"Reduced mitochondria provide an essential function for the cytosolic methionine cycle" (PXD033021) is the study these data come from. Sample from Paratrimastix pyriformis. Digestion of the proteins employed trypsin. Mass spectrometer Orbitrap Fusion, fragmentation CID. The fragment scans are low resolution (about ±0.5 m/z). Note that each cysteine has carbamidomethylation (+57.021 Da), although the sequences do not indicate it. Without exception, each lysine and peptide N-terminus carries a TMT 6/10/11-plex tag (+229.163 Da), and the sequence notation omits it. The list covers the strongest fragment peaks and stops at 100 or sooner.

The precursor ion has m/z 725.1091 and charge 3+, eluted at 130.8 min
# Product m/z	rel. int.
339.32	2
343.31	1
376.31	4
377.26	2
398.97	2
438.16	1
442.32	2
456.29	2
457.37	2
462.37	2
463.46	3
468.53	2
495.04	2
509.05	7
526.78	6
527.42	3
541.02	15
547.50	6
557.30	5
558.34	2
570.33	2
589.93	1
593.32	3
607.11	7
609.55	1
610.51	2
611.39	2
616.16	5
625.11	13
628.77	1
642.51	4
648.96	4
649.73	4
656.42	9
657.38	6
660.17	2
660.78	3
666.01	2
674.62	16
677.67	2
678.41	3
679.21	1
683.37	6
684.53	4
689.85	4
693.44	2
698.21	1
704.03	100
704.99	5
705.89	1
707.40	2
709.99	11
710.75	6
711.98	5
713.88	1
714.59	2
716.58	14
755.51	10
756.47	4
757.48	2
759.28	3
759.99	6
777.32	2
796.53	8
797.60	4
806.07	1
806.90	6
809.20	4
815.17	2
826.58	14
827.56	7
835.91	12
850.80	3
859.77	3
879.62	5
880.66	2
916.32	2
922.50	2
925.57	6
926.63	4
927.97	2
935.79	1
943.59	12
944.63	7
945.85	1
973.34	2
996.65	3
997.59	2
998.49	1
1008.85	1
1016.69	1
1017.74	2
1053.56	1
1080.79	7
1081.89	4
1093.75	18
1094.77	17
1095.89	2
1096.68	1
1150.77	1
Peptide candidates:
* LVQLLM(+15.99)HPAVAVVTPALR, confident, 99%
Elemental formula: C97[13C]4H174N25[15N]O24S | Monoisotopic mass: 2172.3020 Da | Explained intensity: 33% | Backbone bonds with an ion: 10 of 17 | Protein: Importin subunit alpha (PAPYR_148, A0ABQ8UV00) | Organism: Paratrimastix pyriformis | Residues whose order the peaks leave open: L1-Q3, M6-H7, P15-R18
Ions assigned: y4 at 456.29 | b7^2 at 541.02 | y11^2 at 547.50 | y5 at 557.30 | y5 13C at 558.34 | b3 at 570.33 | b9^2 at 625.11 | y6 at 656.42 | b10^2 at 674.62 | b11^2 at 709.99 | y7 at 755.51 | y7 13C at 756.47 | b5 at 796.53 | b5 13C at 797.60 | y8 at 826.58 | y8 13C at 827.56 | b6 or b16^2 at 943.59 | y10 at 996.65 | y10 13C at 997.59 | b7 at 1080.79 | b7 13C at 1081.89 | y11 at 1093.75